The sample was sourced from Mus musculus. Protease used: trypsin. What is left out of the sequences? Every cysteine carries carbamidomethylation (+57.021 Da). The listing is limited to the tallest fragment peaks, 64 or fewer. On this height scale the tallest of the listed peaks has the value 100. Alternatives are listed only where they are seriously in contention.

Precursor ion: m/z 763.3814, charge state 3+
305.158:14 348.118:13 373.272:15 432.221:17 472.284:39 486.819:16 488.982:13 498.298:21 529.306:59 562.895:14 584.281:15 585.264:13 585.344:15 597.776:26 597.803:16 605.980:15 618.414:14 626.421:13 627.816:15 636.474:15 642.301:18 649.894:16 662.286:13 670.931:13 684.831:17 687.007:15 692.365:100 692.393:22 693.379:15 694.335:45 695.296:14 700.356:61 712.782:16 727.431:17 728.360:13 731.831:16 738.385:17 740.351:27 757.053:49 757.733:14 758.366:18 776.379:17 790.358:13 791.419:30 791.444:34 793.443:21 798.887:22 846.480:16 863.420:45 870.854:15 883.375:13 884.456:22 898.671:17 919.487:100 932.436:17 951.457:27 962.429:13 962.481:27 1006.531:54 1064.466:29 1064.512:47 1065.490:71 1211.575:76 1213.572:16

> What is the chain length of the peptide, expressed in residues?
Peptide length = 20 residues.

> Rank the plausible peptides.
RDIISDYSNFASQVYGPLSR, probability 0.99

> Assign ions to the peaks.
b7++ (432.221), y4+ (472.284), b4+ (498.298), y5+ (529.306), b5+ (585.344), b10-NH3++ (597.776), y6+ (692.365), b6+ (700.356), b13-H2O++ (740.351), b14-NH3++ (790.358), y7+ (791.444), b14++ (798.887), b7+ (863.420), y8+ (919.487), b8-H2O+ (932.436), y9+ (1006.531), b9+ (1064.512), b10+ (1211.575)